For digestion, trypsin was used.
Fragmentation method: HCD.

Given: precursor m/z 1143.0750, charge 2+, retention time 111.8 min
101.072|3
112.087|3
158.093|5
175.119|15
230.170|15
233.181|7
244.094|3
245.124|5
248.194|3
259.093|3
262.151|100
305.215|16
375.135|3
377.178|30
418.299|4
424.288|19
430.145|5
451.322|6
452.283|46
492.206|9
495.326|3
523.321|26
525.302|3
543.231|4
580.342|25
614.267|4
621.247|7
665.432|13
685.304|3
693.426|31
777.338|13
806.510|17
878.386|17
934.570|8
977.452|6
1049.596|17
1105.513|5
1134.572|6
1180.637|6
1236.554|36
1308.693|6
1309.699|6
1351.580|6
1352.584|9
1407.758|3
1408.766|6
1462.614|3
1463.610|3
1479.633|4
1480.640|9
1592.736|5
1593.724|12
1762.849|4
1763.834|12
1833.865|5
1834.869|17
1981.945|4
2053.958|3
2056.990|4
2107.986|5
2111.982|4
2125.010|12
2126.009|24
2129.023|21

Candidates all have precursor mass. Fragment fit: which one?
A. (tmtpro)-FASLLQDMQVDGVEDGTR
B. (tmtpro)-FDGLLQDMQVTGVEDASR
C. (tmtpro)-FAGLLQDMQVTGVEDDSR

Choose C, (tmtpro)-FAGLLQDMQVTGVEDDSR.

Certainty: confident, 99%
Fragment annotation:
262.15 y2
452.28 b1
1236.55 y11
693.43 b4
377.18 y3
523.32 b2
580.34 b3
424.29 a1
1049.60 b7
806.51 b5
878.39 y8
305.22 cleaved tag
175.12 y1
777.34 y7
665.43 a4
492.21 y4
934.57 b6
621.25 y5
1309.70 b9 M+1
1308.69 b9
977.45 y9
1351.58 y12
1180.64 b8
1592.74 y14
1105.51 y10
158.09 y1-NH3
245.12 y2-NH3
1833.87 y17
1479.63 y13
112.09 imm R-NH3
1463.61 y13-NH3 M+1
244.09 internal-QD
1462.61 y13-NH3
495.33 a2
375.14 internal-QDM
101.07 imm Q
1407.76 b10